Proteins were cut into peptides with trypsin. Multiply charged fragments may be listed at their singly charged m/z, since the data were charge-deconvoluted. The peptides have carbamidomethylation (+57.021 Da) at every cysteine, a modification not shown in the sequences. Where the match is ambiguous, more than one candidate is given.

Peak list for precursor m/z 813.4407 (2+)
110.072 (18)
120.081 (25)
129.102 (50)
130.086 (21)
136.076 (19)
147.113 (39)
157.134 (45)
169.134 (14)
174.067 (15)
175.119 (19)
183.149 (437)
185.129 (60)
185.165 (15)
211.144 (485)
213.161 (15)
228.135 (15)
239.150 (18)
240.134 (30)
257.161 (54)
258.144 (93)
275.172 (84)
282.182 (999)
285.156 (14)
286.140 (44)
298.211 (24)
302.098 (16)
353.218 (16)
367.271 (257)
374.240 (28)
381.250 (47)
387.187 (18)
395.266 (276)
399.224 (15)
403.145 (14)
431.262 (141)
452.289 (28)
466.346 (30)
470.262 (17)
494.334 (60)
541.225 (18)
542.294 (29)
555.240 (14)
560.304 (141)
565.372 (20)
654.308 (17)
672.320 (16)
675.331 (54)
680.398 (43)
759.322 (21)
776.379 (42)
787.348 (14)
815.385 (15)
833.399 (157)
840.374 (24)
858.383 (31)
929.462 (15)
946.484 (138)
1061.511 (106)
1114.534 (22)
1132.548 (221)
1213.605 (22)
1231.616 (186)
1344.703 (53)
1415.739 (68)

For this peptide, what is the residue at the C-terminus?
Lysine, i.e. K.

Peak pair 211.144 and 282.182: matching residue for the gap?
Peak-to-peak difference 71.038; matches alanine (A), residue mass 71.037.

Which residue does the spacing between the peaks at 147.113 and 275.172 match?
Gap 128.059: glutamine (Q), residue mass 128.059.

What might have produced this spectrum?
{"PLAIVADLGTDEGVQK": 0.99}

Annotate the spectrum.
* 282.182 = b3
* 211.144 = b2
* 183.149 = a2
* 395.266 = b4
* 367.271 = a4
* 1132.548 = y11
* 1231.616 = y12
* 833.399 = y8
* 560.304 = y5
* 431.262 = y4
* 946.484 = y9
* 1061.511 = y10
* 258.144 = y2-NH3
* 275.172 = y2
* 1415.739 = y14
* 494.334 = b5
* 185.129 = LA internal
* 675.331 = y6
* 257.161 = y2-H2O
* 1344.703 = y13
* 129.102 = y1-H2O
* 157.134 = LA-CO internal
* 286.140 = VAD internal
* 680.398 = b7
* 776.379 = y7
* 147.113 = y1
* 542.294 = y5-H2O
* 374.240 = y3
* 298.211 = LAI internal
* 1114.534 = y11-H2O
* 1213.605 = y12-H2O
* 130.086 = y1-NH3
* 565.372 = b6
* 387.187 = DLGT internal
* 302.098 = DEG internal
* 228.135 = VQ internal
* 929.462 = y9-NH3
* 213.161 = IV internal
* 815.385 = y8-H2O
* 185.165 = IV-CO internal
* 399.224 = IVAD internal
* 285.156 = GVQ internal
* 403.145 = GTDE internal

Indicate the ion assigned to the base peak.
m/z 282.182: b3, the first 3 residues (PLA), charge 1+.

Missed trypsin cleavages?
No missed cleavages.

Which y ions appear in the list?
y1, y2, y3, y4, y5, y6, y7, y8, y9, y10, y11, y12, y13 and y14.

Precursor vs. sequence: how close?
The calculated m/z equals 813.4409; accordingly, the error equals -0.2 ppm.